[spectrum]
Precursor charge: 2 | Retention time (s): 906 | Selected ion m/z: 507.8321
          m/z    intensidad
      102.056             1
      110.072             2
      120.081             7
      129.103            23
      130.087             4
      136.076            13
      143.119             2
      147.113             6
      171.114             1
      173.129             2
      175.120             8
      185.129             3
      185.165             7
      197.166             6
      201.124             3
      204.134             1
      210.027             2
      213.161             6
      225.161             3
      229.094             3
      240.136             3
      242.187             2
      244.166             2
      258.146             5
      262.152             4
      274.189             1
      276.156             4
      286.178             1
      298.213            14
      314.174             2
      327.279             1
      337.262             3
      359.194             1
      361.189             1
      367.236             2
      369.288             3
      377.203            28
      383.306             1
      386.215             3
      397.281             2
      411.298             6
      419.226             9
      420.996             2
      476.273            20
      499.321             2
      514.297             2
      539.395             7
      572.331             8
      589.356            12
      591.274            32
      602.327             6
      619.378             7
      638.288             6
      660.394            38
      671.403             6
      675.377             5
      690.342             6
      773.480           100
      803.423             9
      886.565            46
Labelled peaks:
102.056 imm(E)
129.103 y1-H2O
130.087 y1-NH3
147.113 y1
173.129 int(VT-CO)
185.129 int(LA)
185.165 int(LV-CO)
201.124 int(VT)
213.161 int(LV)
225.161 b2-NH3
242.187 b2
258.146 y2-H2O
276.156 y2
286.178 y5-H2O++
298.213 int(LLA)
327.279 a3
337.262 b3-H2O
359.194 y3-H2O
377.203 y3
397.281 int(LALV)
411.298 int(LLAL)
476.273 y4
499.321 precursor-NH3++
539.395 b5
572.331 y5-NH3
589.356 y5
660.394 y6
773.480 y7
886.565 y8
Proposed peptide: KLLALVTEK
ID confidence: 99%
Modified residues: none; Elemental formula: C47H87N11O13; Calculated monoisotopic mass: 1013.6485 Da; Backbone bonds with an ion: 8 of 8; Taxon: Toxoplasma gondii; Measured neutral mass: 1013.650 Da; Order not fixed by the main ion series: none

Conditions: Species in the dataset: Toxoplasma gondii RH and Toxoplasma gondii PRU. Sample conditions: genotype: HA-Flag-tagged MORC, ku80 knockout; material: parasite cell extract, affinity purified eluate gel band; treatment: anti-FLAG pull-down of MORC. Proteins were digested with trypsin.